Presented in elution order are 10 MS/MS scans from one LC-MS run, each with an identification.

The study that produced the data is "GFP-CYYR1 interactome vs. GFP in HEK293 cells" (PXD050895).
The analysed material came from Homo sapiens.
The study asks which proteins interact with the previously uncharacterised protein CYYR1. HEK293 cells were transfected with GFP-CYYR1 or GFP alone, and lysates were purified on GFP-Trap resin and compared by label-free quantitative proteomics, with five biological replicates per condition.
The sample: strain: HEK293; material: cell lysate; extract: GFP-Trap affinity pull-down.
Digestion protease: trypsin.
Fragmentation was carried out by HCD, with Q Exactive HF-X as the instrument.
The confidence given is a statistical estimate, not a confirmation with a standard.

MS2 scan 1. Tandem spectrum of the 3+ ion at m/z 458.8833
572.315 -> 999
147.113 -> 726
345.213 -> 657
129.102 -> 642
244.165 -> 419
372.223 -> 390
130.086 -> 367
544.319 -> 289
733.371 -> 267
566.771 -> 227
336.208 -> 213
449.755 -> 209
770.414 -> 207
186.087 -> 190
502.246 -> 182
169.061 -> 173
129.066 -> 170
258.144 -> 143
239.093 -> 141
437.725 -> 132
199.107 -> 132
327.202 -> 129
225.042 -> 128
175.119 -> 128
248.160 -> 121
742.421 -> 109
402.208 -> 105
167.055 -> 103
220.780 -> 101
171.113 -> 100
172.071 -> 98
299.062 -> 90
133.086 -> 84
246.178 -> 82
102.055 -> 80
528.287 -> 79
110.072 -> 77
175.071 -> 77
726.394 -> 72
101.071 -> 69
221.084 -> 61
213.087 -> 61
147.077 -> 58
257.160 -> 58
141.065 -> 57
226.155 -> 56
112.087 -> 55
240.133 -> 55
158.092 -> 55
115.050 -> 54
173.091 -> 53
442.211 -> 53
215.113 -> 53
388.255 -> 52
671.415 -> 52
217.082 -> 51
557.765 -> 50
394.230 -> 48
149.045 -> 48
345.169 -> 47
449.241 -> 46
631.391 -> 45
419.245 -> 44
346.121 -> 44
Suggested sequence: GGGAEEATEAGRGGR
Confidence: 90%
Other possibilities: none
Modified residues: none | Cleavages seen: 7 of 14 | Residues the ladder does not order: T8-G14
Fragment assignments: 566.771 -> y11(2+) | 502.246 -> y10(2+) | 437.725 -> y9(2+) | 175.119 -> y1 | 402.208 -> y8(2+) | 172.071 -> b3 | 102.055 -> E immonium | 112.087 -> R-17 immonium | 158.092 -> y1-17 | 115.050 -> b2 | 215.113 -> y2-17 | 557.765 -> y11-18(2+)

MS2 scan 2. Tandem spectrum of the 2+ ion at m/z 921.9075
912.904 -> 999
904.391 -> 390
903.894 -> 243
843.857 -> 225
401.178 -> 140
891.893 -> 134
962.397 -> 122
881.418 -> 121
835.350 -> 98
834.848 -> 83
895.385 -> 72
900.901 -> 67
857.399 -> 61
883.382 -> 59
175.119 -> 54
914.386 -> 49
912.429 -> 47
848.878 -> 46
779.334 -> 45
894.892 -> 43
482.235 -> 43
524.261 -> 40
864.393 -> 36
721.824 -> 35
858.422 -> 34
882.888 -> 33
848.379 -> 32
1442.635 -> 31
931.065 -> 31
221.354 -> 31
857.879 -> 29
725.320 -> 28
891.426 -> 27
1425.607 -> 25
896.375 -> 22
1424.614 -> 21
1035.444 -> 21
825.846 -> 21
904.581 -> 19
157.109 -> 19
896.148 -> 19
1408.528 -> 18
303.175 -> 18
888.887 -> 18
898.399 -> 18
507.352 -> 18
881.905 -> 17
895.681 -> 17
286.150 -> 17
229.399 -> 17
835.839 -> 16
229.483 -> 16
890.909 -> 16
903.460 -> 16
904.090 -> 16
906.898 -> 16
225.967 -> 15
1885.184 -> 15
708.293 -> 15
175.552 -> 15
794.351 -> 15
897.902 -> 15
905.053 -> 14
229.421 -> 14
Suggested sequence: ERDQGGFGDRNEYGSR
Confidence: 90%
Other possibilities: none
Modified residues: none | Cleavages seen: 7 of 15 | Residues the ladder does not order: Q4-D9, N11-E12, Y13-S15
Fragment assignments: 912.904 -> parent-18(2+) | 401.178 -> b3 | 962.397 -> b9 | 881.418 -> y7 | 835.350 -> b15(2+)+i | 834.848 -> b15(2+) | 857.399 -> y15(2+) | 175.119 -> y1 | 848.878 -> y15-17(2+) | 779.334 -> y14(2+) | 482.235 -> y4 | 864.393 -> y7-17 | 721.824 -> y13(2+) | 848.379 -> y15-18(2+) | 1442.635 -> y13 | 725.320 -> y6 | 1425.607 -> y13-17 | 1424.614 -> y13-18 | 1035.444 -> y9-18 | 825.846 -> b15-18(2+) | 157.109 -> y1-18 | 286.150 -> b2 | 708.293 -> y6-17

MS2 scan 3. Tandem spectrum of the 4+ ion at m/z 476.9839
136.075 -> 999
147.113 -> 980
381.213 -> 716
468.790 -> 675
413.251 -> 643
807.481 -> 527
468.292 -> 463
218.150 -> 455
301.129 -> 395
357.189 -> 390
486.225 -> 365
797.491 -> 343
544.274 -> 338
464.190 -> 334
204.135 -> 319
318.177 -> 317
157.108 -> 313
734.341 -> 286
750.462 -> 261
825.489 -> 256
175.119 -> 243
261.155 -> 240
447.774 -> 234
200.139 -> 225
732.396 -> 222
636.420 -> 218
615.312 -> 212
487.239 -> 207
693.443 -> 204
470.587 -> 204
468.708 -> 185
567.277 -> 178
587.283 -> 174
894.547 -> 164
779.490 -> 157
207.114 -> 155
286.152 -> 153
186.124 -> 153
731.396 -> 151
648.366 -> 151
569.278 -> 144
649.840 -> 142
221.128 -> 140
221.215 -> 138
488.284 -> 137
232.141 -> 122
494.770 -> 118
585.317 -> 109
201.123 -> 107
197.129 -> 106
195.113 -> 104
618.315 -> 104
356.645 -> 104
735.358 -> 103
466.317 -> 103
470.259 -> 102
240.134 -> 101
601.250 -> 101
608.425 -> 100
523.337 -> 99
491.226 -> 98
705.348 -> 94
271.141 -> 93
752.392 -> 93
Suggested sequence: REAETFKEQGNAYYAK
Confidence: 99%
Other possibilities: none
Modified residues: none | Cleavages seen: 10 of 15 | Residues the ladder does not order: R1-E2, K7-N11
Fragment assignments: 136.075 -> Y immonium | 147.113 -> y1 | 381.213 -> y3 | 218.150 -> y2 | 357.189 -> b3 | 486.225 -> b4 | 544.274 -> y4 | 734.341 -> b6 | 200.139 -> y2-18 | 615.312 -> y5 | 487.239 -> b8-18(2+) | 587.283 -> b5 | 286.152 -> b2 | 569.278 -> b5-18 | 201.123 -> y2-17
Probably co-isolated: RPIVGLGGGK, 2+, precursor 477.30. Ions: 204.135 -> y2 | 261.155 -> y3 | 318.177 -> y4 | 488.284 -> y6 | 523.337 -> b5 | 636.420 -> b6 | 693.443 -> b7 | 750.462 -> b8 | 797.491 -> y9 | 807.481 -> b9

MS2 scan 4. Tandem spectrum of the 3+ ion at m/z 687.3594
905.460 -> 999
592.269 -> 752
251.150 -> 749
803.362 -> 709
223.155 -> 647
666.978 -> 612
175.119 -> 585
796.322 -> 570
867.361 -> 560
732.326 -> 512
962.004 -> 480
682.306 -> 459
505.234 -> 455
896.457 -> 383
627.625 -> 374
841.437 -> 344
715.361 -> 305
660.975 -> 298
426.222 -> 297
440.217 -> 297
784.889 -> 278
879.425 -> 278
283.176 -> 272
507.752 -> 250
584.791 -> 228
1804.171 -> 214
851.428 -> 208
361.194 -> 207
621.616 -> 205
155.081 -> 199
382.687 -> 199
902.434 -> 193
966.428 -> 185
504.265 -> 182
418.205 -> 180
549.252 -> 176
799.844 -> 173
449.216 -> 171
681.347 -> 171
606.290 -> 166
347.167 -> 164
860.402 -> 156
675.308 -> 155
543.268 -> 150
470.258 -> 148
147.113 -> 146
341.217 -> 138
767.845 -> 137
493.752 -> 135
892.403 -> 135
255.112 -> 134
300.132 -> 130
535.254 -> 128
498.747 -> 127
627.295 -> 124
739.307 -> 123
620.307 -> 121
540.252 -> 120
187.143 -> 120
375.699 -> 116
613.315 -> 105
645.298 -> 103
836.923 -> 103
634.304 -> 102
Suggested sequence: HLQISQEIGDRHGELTAR
Confidence: 90%
Other possibilities: none
Modified residues: none | Cleavages seen: 6 of 17 | Residues the ladder does not order: S5-D10, R11-A17
Fragment assignments: 905.460 -> y16(2+) | 251.150 -> b2 | 223.155 -> a2 | 175.119 -> y1 | 962.004 -> y17(2+) | 896.457 -> y16-18(2+) | 841.437 -> y15(2+) | 784.889 -> y14(2+) | 361.194 -> b3-18 | 470.258 -> y8(2+)

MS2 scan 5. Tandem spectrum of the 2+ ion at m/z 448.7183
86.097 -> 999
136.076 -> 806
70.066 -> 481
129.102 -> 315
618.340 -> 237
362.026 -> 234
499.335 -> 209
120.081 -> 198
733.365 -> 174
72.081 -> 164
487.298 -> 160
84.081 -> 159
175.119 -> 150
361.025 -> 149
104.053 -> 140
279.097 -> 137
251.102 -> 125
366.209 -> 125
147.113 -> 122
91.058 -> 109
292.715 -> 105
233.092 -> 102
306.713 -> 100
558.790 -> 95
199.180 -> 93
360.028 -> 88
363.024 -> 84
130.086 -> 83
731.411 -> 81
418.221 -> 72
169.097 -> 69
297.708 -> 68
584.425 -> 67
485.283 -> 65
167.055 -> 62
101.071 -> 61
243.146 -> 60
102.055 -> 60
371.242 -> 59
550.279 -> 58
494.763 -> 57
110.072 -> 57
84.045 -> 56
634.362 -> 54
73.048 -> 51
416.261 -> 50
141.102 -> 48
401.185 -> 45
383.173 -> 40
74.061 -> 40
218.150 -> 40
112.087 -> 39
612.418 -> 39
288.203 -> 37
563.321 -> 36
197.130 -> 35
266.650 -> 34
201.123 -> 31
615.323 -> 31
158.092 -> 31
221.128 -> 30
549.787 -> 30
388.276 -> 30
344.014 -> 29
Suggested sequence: YDMAQLR
Confidence: 99%
Other possibilities: none
Modified residues: none | Cleavages seen: 6 of 6 | Residues the ladder does not order: none
Fragment assignments: 86.097 -> L/I immonium | 136.076 -> Y immonium | 618.340 -> y5 | 733.365 -> y6 | 487.298 -> y4 | 175.119 -> y1 | 104.053 -> M immonium | 279.097 -> b2 | 251.102 -> a2 | 101.071 -> Q immonium | 84.045 -> Q-17 immonium | 416.261 -> y3 | 112.087 -> R-17 immonium | 288.203 -> y2 | 158.092 -> y1-17
Probably co-isolated: RTLKIPAMTIAK, 3+, precursor 448.28. Ions: 147.113 -> y1 | 218.150 -> y2 | 371.242 -> b3 | 499.335 -> b4 | 563.321 -> y5 | 612.418 -> b5 | 634.362 -> y6 | 731.411 -> y7

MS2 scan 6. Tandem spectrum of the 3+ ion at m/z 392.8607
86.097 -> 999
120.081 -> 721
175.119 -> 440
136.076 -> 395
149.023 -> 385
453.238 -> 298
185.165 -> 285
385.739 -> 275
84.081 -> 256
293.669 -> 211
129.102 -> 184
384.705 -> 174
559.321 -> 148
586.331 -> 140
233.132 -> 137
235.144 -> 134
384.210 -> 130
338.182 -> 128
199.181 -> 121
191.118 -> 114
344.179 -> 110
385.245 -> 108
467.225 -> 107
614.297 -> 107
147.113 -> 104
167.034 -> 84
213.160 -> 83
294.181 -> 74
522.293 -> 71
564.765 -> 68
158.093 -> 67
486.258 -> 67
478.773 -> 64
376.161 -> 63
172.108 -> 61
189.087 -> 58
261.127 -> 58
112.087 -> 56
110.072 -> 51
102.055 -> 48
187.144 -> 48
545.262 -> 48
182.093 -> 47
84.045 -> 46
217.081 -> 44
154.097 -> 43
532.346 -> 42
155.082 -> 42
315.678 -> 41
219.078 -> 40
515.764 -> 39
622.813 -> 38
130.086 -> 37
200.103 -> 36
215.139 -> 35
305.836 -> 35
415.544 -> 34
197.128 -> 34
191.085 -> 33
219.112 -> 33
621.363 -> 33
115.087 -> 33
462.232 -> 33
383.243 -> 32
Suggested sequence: KEGFTFEYR
Confidence: 99%
Other possibilities: none
Modified residues: none | Cleavages seen: 5 of 8 | Residues the ladder does not order: K1-F4
Fragment assignments: 120.081 -> F immonium | 175.119 -> y1 | 136.076 -> Y immonium | 84.081 -> K-17 immonium | 338.182 -> y2 | 467.225 -> y3 | 614.297 -> y4 | 158.093 -> y1-17 | 112.087 -> R-17 immonium | 102.055 -> E immonium | 84.045 -> E-18 immonium | 462.232 -> b4

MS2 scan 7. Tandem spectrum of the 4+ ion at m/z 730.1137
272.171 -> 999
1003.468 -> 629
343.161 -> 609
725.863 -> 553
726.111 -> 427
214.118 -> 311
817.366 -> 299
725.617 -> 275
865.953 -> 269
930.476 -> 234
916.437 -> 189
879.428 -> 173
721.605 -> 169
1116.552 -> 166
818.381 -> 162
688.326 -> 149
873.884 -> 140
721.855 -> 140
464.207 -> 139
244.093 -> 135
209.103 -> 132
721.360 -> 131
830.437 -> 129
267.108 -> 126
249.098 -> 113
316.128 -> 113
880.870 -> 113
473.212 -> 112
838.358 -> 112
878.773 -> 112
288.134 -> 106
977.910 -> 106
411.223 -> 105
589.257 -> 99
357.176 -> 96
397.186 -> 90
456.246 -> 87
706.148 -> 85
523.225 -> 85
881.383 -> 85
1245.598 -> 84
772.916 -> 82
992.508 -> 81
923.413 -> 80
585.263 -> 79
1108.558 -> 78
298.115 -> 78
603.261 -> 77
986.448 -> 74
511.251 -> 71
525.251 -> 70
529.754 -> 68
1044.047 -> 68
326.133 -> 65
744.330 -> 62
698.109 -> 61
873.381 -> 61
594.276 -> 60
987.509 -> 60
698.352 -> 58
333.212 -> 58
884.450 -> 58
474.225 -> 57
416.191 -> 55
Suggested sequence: EHQAHVENLEADIKRSEGELQQASAK
Confidence: 90%
Other possibilities: none
Modified residues: none | Cleavages seen: 9 of 25 | Residues the ladder does not order: E1-H2, Q3-H5, I13-K26
Fragment assignments: 725.863 -> parent-17(4+) | 726.111 -> parent-17(4+)+i | 725.617 -> parent-18(4+) | 865.953 -> y16(2+) | 930.476 -> y17(2+) | 464.207 -> b8-18(2+) | 830.437 -> y15(2+) | 267.108 -> b2 | 249.098 -> b2-18 | 473.212 -> b8(2+) | 357.176 -> internal ENL | 772.916 -> y14(2+) | 1108.558 -> y20(2+) | 603.261 -> b5 | 529.754 -> b9(2+) | 1044.047 -> y19(2+) | 594.276 -> b10(2+) | 884.450 -> y24(3+) | 416.191 -> b7(2+)
Probably co-isolated: VNEISVEVDSDPR, 2+, precursor 729.86. Ions: 214.118 -> b2 | 272.171 -> y2 | 343.161 -> b3 | 456.246 -> b4 | 589.257 -> y5 | 688.326 -> y6 | 817.366 -> y7 | 916.437 -> y8 | 1003.468 -> y9 | 1116.552 -> y10 | 1245.598 -> y11

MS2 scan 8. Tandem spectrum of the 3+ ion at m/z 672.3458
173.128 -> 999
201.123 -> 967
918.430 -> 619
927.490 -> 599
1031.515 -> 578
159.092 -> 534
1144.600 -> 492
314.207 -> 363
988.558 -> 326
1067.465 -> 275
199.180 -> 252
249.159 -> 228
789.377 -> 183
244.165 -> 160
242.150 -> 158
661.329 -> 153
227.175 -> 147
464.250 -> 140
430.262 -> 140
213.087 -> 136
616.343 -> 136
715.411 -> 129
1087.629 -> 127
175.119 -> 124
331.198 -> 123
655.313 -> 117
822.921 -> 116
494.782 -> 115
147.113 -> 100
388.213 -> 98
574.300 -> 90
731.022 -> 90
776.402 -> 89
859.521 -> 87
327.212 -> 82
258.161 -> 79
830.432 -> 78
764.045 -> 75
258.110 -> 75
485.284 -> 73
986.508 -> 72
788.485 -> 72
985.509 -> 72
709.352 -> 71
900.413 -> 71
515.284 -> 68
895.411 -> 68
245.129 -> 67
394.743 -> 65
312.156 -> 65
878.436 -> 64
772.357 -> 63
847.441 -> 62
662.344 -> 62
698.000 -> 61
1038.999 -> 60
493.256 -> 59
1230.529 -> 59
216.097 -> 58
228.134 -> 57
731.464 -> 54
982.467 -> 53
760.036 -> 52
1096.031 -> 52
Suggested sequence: LQEPWSQEHTYLDKLK
Confidence: 90%
Other possibilities: none
Modified residues: none | Cleavages seen: 4 of 15 | Residues the ladder does not order: L1-Q2, P4-K14
Fragment assignments: 159.092 -> W immonium | 242.150 -> b2 | 822.921 -> y13(2+) | 147.113 -> y1 | 878.436 -> b14(2+)
Probably co-isolated: TVIIEQSWGSPK, 2+, precursor 672.86. Ions: 201.123 -> b2 | 244.165 -> y2 | 314.207 -> b3 | 331.198 -> y3 | 574.300 -> y5 | 661.329 -> y6 | 918.430 -> y8 | 1031.515 -> y9 | 1144.600 -> y10

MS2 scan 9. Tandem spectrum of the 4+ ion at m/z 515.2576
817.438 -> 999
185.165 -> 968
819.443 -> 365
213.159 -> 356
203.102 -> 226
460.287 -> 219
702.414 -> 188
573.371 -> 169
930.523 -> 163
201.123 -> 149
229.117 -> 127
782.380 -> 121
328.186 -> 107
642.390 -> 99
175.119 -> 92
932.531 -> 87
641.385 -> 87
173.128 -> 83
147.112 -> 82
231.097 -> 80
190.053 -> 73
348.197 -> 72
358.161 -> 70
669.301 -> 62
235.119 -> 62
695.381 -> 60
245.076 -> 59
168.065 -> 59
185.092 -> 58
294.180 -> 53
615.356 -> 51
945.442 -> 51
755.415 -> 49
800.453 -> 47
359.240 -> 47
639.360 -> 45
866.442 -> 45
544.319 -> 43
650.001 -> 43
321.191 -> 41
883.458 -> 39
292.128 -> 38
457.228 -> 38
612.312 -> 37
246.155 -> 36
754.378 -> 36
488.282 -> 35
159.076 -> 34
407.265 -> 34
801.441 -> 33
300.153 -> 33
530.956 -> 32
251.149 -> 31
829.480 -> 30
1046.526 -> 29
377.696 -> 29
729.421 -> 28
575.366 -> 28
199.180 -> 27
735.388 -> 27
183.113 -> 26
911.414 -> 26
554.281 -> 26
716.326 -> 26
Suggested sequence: TESYRDFIYQNPHIFK
Confidence: 90%
Other possibilities: none
Modified residues: none | Cleavages seen: 8 of 15 | Residues the ladder does not order: T1-E2, S3-I8, Y9-Q10
Fragment assignments: 203.102 -> a2 | 641.385 -> y5 | 147.112 -> y1 | 231.097 -> b2 | 294.180 -> y2 | 755.415 -> y6 | 866.442 -> y7-17 | 544.319 -> y4 | 321.191 -> y5(2+) | 407.265 -> y3 | 1046.526 -> y8
Probably co-isolated: VLDELTLAR, 2+, precursor 515.30. Ions: 175.119 -> y1 | 213.159 -> b2 | 246.155 -> y2 | 328.186 -> b3 | 359.240 -> y3 | 457.228 -> b4 | 460.287 -> y4 | 573.371 -> y5 | 702.414 -> y6 | 817.438 -> y7 | 930.523 -> y8

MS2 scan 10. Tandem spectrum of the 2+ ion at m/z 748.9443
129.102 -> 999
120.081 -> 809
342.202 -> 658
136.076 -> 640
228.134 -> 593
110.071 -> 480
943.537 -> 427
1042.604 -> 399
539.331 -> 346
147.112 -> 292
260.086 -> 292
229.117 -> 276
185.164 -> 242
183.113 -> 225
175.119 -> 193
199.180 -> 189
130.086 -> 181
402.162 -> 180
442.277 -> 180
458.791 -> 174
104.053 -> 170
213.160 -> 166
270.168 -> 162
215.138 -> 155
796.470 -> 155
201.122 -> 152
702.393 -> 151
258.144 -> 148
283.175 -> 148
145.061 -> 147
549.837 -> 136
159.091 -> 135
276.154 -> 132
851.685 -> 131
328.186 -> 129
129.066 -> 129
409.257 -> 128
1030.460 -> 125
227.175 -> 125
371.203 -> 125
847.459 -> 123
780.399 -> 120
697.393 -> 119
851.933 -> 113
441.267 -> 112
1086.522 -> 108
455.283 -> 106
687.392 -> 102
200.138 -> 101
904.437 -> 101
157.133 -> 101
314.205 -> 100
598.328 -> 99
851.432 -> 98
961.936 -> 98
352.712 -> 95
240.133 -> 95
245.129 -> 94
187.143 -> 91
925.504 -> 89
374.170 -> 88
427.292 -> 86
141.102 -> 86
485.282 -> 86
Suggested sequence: IDLIVFVVNLHSK
Confidence: 99%
Other possibilities: none
Modified residues: none | Cleavages seen: 9 of 12 | Residues the ladder does not order: I1-D2, N9-L10, H11-S12
Fragment assignments: 129.102 -> y1-18 | 120.081 -> F immonium | 342.202 -> b3 | 110.071 -> H immonium | 943.537 -> y8 | 1042.604 -> y9 | 147.112 -> y1 | 229.117 -> b2 | 130.086 -> y1-17 | 796.470 -> y7 | 201.122 -> a2 | 371.203 -> y3 | 697.393 -> y6 | 441.267 -> internal DLIV | 455.283 -> b4 | 314.205 -> a3 | 598.328 -> y5 | 427.292 -> a4